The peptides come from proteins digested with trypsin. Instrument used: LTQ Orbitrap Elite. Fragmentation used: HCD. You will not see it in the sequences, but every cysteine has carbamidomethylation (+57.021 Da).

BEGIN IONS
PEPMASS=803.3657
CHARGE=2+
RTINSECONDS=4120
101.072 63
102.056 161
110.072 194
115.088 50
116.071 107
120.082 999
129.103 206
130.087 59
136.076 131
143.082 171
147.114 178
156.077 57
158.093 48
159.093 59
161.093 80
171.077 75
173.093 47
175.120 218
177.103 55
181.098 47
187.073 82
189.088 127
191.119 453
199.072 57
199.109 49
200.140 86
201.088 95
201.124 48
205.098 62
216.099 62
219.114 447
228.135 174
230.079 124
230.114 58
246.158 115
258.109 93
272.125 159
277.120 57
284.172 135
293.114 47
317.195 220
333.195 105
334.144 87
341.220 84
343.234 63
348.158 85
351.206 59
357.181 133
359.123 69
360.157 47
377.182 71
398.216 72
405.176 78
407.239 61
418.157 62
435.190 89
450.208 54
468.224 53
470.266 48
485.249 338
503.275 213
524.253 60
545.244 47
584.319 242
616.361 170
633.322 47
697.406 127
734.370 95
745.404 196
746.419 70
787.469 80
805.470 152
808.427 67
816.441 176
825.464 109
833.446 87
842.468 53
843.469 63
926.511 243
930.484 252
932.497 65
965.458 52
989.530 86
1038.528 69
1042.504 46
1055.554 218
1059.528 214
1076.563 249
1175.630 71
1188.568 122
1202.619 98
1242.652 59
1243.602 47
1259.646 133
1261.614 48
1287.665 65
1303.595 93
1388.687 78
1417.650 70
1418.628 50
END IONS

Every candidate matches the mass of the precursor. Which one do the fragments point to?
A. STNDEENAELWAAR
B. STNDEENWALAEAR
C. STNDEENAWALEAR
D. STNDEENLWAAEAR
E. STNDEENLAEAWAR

A fits best.

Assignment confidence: 99%
Fragment matches: 930.48 = y8, 317.20 = y3, 175.12 = y1, 1059.53 = y9, 503.28 = y4, 745.40 = y6, 816.44 = y7, 616.36 = y5, 102.06 = immonium E, 189.09 = b2, 1188.57 = y10, 246.16 = y2, 1303.60 = y11, 161.09 = a2, 171.08 = b2-H2O, 1417.65 = y12, 359.12 = int. NDE, 418.16 = b4, 159.09 = immonium W, 158.09 = y1-NH3, 1042.50 = y9-NH3
Probable co-eluting peptide: FAEGFETQIVSNHK (2+), giving 147.11 = y1, 219.11 = b2, 284.17 = y2, 348.16 = b3, 398.22 = y3, 405.18 = b4, 485.25 = y4, 584.32 = y5, 697.41 = y6, 825.46 = y7, 926.51 = y8, 1055.55 = y9, 1202.62 = y10, 1259.65 = y11, 1388.69 = y12